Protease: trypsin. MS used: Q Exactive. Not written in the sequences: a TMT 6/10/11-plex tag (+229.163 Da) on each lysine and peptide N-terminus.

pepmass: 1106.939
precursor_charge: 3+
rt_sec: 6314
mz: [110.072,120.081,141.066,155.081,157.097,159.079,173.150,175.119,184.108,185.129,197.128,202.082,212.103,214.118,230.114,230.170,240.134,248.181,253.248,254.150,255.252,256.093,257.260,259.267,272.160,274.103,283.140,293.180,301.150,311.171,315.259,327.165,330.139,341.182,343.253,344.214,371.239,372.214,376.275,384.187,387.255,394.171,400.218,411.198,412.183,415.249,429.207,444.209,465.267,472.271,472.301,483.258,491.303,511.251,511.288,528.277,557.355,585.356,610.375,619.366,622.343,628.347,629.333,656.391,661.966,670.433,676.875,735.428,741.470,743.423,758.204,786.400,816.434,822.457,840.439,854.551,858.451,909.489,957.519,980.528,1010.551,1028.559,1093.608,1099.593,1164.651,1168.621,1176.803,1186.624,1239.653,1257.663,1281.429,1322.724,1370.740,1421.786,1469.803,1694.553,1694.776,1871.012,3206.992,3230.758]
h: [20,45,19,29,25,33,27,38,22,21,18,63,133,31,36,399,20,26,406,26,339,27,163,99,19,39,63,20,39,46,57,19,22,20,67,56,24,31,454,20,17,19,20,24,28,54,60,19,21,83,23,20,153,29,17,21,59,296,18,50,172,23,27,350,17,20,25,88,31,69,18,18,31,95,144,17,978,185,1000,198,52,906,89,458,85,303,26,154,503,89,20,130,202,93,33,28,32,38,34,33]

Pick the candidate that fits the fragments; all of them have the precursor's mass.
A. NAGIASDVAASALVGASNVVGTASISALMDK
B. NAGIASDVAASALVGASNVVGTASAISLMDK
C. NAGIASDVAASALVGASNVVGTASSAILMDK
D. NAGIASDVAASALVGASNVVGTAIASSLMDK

D. The b and y ions that match come to 22 for A, 23 for B, 22 for C and 25 for D.

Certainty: 99%
Fragment ions: 157.097 (internal VG), 185.129 (internal IA), 202.082 (internal SN), 212.103 (internal AAS-H2O), 214.118 (internal NV), 230.114 (internal AAS), 230.170 (whole tag), 254.150 (internal IAS-H2O), 256.093 (internal ASD-H2O), 272.160 (internal IAS), 274.103 (internal ASD), 283.140 (internal SNV-H2O), 301.150 (internal SNV), 330.139 (internal GASN), 344.214 (b1), 376.275 (y1), 387.255 (a2), 400.218 (internal SNVV), 415.249 (b2), 472.271 (b3), 491.303 (y2), 585.356 (b4), 622.343 (y3), 656.391 (b5), 735.428 (y4), 743.423 (b6), 822.457 (y5), 840.439 (b7-H2O), 858.451 (b7), 909.489 (y6), 957.519 (b8), 980.528 (y7), 1010.551 (b9-H2O), 1028.559 (b9), 1093.608 (y8), 1099.593 (b10), 1164.651 (y9), 1168.621 (b11-H2O), 1186.624 (b11), 1239.653 (b12-H2O), 1257.663 (b12), 1322.724 (y11), 1370.740 (b13), 1421.786 (y12), 1469.803 (b14)